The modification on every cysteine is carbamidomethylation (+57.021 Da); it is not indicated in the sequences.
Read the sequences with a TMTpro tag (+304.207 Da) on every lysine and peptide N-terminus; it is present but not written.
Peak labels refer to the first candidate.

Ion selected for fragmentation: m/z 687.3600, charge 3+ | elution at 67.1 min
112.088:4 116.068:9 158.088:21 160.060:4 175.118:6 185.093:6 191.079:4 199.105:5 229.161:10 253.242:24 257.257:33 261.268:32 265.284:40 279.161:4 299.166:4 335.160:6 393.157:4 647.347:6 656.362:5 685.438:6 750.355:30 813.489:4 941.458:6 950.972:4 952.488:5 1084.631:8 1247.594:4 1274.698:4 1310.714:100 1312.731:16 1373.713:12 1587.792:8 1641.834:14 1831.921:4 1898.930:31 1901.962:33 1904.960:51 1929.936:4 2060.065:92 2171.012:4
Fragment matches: 175.12 = y1; 685.44 = y6; 813.49 = y7; 1084.63 = y9; 1310.71 = y11; 750.36 = b4; 1247.59 = b8; 1587.79 = b11; 647.35 = y11-NH3(2+); 2060.07 = p; 112.09 = Imm-R-NH3
Proposed sequence: DSQDPERDQLVIQGR - probable
Mods: only the fixed ones
Chemical formula: C79[13C]7H143N25[15N]2O31
Calculated monoisotopic mass: 2059.0619 Da
Precursor mass error: -1.8 ppm
Matched intensity: 40%
Bonds covered: 6 of 14
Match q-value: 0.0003
Observed mass: 2059.058 Da
Order not fixed by the main ion series: D1-D4, P5-E6, R7-D8, L10-V11, I12-G14

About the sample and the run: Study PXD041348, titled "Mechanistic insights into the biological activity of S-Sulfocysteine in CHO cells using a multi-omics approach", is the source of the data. The analysed material came from Cricetulus griseus. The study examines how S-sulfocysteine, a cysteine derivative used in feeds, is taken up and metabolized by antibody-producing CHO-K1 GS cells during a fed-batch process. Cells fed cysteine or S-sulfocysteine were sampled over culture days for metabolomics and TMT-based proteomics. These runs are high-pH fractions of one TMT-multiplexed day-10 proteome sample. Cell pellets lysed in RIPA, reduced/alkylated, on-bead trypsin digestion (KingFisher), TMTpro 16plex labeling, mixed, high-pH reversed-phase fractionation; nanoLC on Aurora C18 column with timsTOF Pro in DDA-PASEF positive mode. Sample conditions: run type: fraction series; strain: CHO-K1 GS; material: cells; extract: tryptic peptides, high pH reversed-phase fraction; fraction: fraction 1. Proteolytic enzyme: trypsin. MS/MS acquired on timsTOF Pro.